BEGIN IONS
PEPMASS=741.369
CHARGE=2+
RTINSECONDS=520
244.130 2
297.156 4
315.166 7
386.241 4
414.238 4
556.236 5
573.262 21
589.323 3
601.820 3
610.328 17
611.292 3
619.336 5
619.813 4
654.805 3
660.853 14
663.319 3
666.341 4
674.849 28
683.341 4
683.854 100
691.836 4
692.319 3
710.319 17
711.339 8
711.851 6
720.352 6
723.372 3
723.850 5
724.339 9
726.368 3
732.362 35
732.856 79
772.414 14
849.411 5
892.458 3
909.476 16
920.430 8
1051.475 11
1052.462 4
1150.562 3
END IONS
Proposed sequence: VGSAVMARHPGRED (high, 99%)
Mods: none | Elemental formula: C60H100N22O20S | Calculated mass: 1480.7205 Da | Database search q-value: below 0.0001 | Source protein: 1,4-alpha-glucan branching enzyme (Amuc_1751, B2UML3) | Location: 665-678 | Residues the ladder does not order: M6-R8, P10-R12
Peak identities:
- b_3, 244.130
- b_4-H2O, 297.156
- b_4, 315.166
- a_5, 386.241
- b_5, 414.238
- y_5-NH3, 556.236
- y_5, 573.262
- b_12-NH3²⁺, 601.820
- b_12²⁺, 610.328
- y_11-NH3²⁺, 611.292
- y_11²⁺, 619.813
- y_12-NH3²⁺, 654.805
- y_12²⁺, 663.319
- b_13-NH3²⁺, 666.341
- b_13²⁺, 674.849
- y_13²⁺, 691.836
- y_6-H2O, 692.319
- y_6, 710.319
- p-H2O²⁺, 732.362
- p-NH3²⁺, 732.856
- b_8, 772.414
- y_7-NH3, 849.411
- b_9-NH3, 892.458
- b_9, 909.476
- y_8-NH3, 920.430
- y_9-NH3, 1051.475
- y_10-NH3, 1150.562

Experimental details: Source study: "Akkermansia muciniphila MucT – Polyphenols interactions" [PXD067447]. Organism(s): Akkermansia muciniphila ATCC BAA-835. Experimental condition: strain: MucT (ATCC BAA-835); material: cells; medium: basal medium; treatment: vehicle control; time: 12 h. Protein cleavage by trypsin. Mass spectrometer Orbitrap Exploris 480, fragmentation HCD.